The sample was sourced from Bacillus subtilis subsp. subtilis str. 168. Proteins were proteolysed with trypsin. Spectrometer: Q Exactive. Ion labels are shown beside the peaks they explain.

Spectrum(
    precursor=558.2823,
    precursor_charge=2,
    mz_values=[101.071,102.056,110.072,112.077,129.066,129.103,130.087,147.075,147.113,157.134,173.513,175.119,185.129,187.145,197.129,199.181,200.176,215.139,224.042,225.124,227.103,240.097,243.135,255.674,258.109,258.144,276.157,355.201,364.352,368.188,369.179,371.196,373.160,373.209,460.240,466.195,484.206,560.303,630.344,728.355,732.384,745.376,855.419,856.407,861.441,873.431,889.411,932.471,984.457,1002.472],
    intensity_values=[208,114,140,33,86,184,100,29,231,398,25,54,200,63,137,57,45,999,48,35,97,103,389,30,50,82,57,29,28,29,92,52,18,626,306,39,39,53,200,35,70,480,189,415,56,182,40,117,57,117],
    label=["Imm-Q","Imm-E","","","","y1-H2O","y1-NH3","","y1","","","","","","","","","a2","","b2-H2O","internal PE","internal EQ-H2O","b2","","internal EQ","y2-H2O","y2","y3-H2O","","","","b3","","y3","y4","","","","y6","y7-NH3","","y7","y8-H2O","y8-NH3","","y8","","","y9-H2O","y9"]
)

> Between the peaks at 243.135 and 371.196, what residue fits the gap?
A residue mass of 128.059, that of glutamine (Q), matches the observed gap of 128.061.

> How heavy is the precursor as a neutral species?
That works out to 1114.550 Da: (m/z − 1.00728) × 2.

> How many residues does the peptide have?
10 amino acid residues.

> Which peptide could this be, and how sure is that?
LEQN[Deamidated]GLSPEK
Probability: 0.99

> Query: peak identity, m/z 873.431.
The identity of the m/z 873.431 peak is y8: the last 8 residues (QNGLSPEK), charge 1+.